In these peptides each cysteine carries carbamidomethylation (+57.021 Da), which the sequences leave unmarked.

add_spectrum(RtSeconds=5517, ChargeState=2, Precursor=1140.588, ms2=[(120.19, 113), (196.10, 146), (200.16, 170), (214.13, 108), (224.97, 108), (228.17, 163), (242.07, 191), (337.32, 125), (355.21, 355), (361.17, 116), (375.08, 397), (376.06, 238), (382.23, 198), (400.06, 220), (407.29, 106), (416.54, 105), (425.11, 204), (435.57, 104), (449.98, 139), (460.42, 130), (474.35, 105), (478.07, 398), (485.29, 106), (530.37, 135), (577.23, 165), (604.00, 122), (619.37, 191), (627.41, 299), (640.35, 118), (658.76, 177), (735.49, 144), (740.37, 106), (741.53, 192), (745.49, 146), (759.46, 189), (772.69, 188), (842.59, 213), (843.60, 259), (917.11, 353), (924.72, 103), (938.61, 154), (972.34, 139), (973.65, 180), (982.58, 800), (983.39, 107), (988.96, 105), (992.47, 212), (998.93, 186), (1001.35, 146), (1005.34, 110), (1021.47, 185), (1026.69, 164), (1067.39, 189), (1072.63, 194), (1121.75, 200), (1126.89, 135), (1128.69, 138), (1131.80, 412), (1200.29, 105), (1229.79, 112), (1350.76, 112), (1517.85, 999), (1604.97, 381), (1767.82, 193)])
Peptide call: QLLSAYSPSNFVMTNPELLR (very high, 99%)
Theoretical neutral mass: 2279.1620 Da
Intensity explained: 41%
Backbone bonds with an ion: 11 of 19
Neutral mass: 2279.161 Da
Identified fragments: Imm-F at 120.19; a2 at 214.13; b2-NH3 at 224.97; b2 at 242.07; b3-H2O at 337.32; b3 at 355.21; b4-NH3 at 425.11; a5 at 485.29; y4 at 530.37; y5 at 627.41; a7 at 735.49; y6 at 741.53; b7-H2O at 745.49; y13++ at 759.46; y7 at 842.59; b8-NH3 at 843.60; y8 at 973.65; y9 at 1072.63; prec-H2O++ at 1131.80; y13 at 1517.85; y14 at 1604.97; y15 at 1767.82

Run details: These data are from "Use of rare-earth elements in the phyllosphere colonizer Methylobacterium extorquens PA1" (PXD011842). The sample derives from Methylorubrum extorquens PA1. Recorded for this sample: strain: PA1; material: bacterial cells; setting: in planta (Arabidopsis thaliana phyllosphere). Enzyme used for proteolysis: trypsin. Mass spectrometer: Orbitrap Fusion. Fragmentation method: HCD. MS2 resolution: low (0.5 m/z tolerance).